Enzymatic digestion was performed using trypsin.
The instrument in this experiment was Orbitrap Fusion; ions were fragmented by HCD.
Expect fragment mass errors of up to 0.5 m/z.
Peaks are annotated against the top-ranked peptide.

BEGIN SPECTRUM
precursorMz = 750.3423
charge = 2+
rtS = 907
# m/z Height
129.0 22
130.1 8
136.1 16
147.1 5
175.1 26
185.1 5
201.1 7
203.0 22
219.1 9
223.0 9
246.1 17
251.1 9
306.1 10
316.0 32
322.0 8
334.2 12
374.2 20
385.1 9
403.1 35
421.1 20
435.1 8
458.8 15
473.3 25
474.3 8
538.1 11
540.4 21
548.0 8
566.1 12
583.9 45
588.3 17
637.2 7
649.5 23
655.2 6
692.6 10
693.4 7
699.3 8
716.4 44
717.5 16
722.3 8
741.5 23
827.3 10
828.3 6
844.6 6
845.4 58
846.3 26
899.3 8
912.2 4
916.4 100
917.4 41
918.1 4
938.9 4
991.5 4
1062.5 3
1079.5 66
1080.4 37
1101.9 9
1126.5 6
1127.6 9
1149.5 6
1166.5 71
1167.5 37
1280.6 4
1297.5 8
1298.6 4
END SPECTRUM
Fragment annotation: 136.1 imm Y | 175.1 y1 or a2 | 185.1 b2-H2O | 203.0 b2 | 246.1 y2 | 306.1 a3 | 316.0 b3-H2O | 334.2 b3 | 374.2 y3 | 403.1 b4-H2O | 421.1 b4 | 458.8 y8^2+ | 473.3 y4 | 474.3 y4 isotope | 540.4 y9^2+ | 566.1 b5-H2O | 583.9 y10^2+ | 588.3 y5 | 637.2 b6-H2O | 649.5 y11^2+ | 655.2 b6 | 699.3 y6-NH3 | 716.4 y6 | 717.5 y6 isotope | 741.5 prec-H2O^2+ | 827.3 y7-H2O | 845.4 y7 | 846.3 y7 isotope | 899.3 y8-NH3 | 912.2 b8 | 916.4 y8 | 917.4 y8 isotope | 1062.5 y9-NH3 | 1079.5 y9 | 1080.4 y9 isotope | 1126.5 b10 | 1149.5 y10-NH3 | 1166.5 y10 | 1167.5 y10 isotope | 1280.6 y11-NH3 | 1297.5 y11 | 1298.6 y11 isotope
Leading candidate: DSMSYAEQDVKAR
Confidence in the match: 0.99
Runners-up: none
PTMs: none
Elemental formula: C61H98N18O24S
Error: -1.4 ppm
Matched intensity: 84%
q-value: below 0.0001
Neutral mass: 1498.670 Da
Order taken from the database: D1-S2, A12-R13